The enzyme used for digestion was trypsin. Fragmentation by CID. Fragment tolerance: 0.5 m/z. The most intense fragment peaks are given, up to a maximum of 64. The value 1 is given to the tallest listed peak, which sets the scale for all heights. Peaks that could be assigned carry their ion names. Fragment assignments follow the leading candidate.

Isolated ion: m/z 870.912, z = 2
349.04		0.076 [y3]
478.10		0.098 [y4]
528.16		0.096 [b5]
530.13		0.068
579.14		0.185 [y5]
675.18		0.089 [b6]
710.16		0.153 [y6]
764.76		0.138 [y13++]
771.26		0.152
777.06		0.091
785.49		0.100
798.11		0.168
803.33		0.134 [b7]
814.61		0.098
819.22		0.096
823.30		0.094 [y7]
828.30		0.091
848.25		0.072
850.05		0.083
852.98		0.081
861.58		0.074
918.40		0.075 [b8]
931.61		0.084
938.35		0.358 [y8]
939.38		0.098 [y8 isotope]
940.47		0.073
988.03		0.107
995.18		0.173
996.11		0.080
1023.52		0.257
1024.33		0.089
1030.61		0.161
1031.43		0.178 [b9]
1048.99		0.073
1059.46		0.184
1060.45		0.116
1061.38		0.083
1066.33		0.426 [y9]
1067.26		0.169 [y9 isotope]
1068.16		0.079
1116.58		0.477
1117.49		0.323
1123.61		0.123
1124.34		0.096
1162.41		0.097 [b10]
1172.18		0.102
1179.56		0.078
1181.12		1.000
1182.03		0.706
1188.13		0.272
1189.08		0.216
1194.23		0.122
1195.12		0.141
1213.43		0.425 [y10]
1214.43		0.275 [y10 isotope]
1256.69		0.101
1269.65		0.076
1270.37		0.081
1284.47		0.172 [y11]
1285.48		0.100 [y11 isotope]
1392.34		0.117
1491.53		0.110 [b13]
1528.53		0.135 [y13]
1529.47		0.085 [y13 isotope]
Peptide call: LVDEAFQDLMTEVCK (99%)
Theoretical neutral mass: 1739.8110 Da; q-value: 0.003